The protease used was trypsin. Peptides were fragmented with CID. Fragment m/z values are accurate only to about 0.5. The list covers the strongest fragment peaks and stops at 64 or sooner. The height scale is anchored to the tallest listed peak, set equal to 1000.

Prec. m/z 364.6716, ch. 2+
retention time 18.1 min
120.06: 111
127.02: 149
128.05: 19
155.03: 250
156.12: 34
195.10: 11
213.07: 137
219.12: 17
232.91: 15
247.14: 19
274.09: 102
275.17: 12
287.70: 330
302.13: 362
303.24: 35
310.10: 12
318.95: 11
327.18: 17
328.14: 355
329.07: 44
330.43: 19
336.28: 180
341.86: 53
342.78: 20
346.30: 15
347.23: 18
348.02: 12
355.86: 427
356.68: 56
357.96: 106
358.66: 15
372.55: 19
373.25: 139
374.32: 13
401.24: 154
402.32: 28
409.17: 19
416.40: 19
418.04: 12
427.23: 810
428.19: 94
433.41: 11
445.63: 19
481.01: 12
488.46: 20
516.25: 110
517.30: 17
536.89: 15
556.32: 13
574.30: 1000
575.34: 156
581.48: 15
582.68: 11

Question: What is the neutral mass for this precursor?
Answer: First m/z − 1.00728, then × 2: 727.329 Da.

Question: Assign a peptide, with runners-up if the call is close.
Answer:
1. GPFVDGH, probability 99%

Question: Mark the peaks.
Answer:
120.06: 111 [imm F]
127.02: 149 [a2]
128.05: 19 [n/a]
155.03: 250 [b2]
156.12: 34 [y1]
195.10: 11 [n/a]
213.07: 137 [y2]
219.12: 17 [n/a]
232.91: 15 [n/a]
247.14: 19 [n/a]
274.09: 102 [a3]
275.17: 12 [n/a]
287.70: 330 [y5++]
302.13: 362 [b3]
303.24: 35 [n/a]
310.10: 12 [n/a]
318.95: 11 [n/a]
327.18: 17 [n/a]
328.14: 355 [y3]
329.07: 44 [n/a]
330.43: 19 [n/a]
336.28: 180 [y6++]
341.86: 53 [n/a]
342.78: 20 [n/a]
346.30: 15 [n/a]
347.23: 18 [n/a]
348.02: 12 [n/a]
355.86: 427 [precursor-H2O++]
356.68: 56 [n/a]
357.96: 106 [n/a]
358.66: 15 [n/a]
372.55: 19 [n/a]
373.25: 139 [a4]
374.32: 13 [n/a]
401.24: 154 [b4]
402.32: 28 [b4 isotope]
409.17: 19 [n/a]
416.40: 19 [n/a]
418.04: 12 [n/a]
427.23: 810 [y4]
428.19: 94 [y4 isotope]
433.41: 11 [n/a]
445.63: 19 [n/a]
481.01: 12 [n/a]
488.46: 20 [n/a]
516.25: 110 [b5]
517.30: 17 [b5 isotope]
536.89: 15 [n/a]
556.32: 13 [n/a]
574.30: 1000 [y5]
575.34: 156 [y5 isotope]
581.48: 15 [n/a]
582.68: 11 [n/a]

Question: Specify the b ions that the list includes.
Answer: b2, b3, b4 and b5.

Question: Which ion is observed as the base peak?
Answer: Identity of m/z 574.30: y5 - the last 5 residues (FVDGH), charge 1+.

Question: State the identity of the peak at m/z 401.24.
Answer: Ion b4 is the peak at m/z 401.24: the first 4 residues (GPFV), charge 1+.

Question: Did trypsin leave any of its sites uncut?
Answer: Zero missed sites.